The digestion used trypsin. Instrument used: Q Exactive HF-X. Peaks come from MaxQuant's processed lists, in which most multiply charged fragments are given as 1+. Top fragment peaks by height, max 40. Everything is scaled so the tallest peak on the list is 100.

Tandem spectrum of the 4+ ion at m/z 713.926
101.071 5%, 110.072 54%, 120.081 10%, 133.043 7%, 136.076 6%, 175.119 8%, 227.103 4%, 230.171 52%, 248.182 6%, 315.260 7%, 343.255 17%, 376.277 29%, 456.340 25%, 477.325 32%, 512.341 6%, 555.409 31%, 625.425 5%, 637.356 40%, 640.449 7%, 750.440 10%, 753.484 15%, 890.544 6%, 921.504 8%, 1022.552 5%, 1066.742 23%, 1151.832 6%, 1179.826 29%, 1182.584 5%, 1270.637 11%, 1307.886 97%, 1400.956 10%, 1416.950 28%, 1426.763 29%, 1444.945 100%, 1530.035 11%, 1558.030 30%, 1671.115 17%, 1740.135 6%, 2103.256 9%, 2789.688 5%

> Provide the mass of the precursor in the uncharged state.
Neutral mass: 2851.675 Da; formula: (m/z − 1.00728) × 4.

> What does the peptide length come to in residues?
The peptide is 19 residues long.

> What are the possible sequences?
1. [+229.1629]-LLVPGK[+229.1629]IQHILC[+57.0215]TGNLC[+57.0215]TK[+229.1629], secure, 99%

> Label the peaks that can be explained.
immonium Q = 101.071 | immonium H = 110.072 | immonium C(cam) = 133.043 | whole tag = 230.171 | a1 = 315.260 | b1 = 343.255 | y1 = 376.277 | b2 = 456.340 | y2 = 477.325 | PGK[+229.1629] internal = 512.341 | b3 = 555.409 | PGK[+229.1629]I internal = 625.425 | y3 = 637.356 | y4 = 750.440 | PGK[+229.1629]IQ internal = 753.484 | PGK[+229.1629]IQH internal = 890.544 | y6 = 921.504 | y7 = 1022.552 | b6 = 1066.742 | a7 = 1151.832 | b7 = 1179.826 | y8 = 1182.584 | b8 = 1307.886 | a9 = 1416.950 | b9 = 1444.945 | a10 = 1530.035 | b10 = 1558.030 | b11 = 1671.115 | b15 = 2103.256